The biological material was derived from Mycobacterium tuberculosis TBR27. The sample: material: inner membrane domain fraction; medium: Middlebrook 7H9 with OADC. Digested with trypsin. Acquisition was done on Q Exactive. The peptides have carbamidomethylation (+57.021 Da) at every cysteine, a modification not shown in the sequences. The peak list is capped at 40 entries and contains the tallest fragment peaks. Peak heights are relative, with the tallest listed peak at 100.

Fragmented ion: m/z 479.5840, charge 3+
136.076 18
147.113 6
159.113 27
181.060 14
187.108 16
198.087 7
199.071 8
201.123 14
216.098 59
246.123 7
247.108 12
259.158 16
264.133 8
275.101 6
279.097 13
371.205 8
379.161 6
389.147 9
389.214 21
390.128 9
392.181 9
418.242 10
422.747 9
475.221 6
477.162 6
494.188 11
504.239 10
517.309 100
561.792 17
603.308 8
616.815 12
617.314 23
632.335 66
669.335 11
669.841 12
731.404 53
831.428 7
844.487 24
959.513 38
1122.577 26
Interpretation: VSQYDIVDVRDK
Posterior probability: 0.99
Modified residues: none | Molecular formula: C62H101N17O22 | Calculated mass: 1435.7307 Da | Precursor error: -0.4 ppm | Intensity explained: 80% | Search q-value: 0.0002 | Species: Mycobacterium tuberculosis | Neutral mass: 1435.730 Da | Residues the ladder does not order: R10-D11
Ions assigned:
Y immonium 136.08
y1 147.11
a2 159.11
b2 187.11
internal SQ-H2O 198.09
internal SQ 216.10
y4 2+ 259.16
internal YD 279.10
internal DVR 371.21
internal SQY 379.16
internal YDI 392.18
y3 418.24
y7 2+ 422.75
internal SQYD 494.19
y4 517.31
y9 2+ 561.79
y10-H2O 2+ 616.82
y10-NH3 2+ 617.31
y5 632.34
y11 2+ 669.34
y11 2+ isotope 669.84
y6 731.40
y7 844.49
y8 959.51
y9 1122.58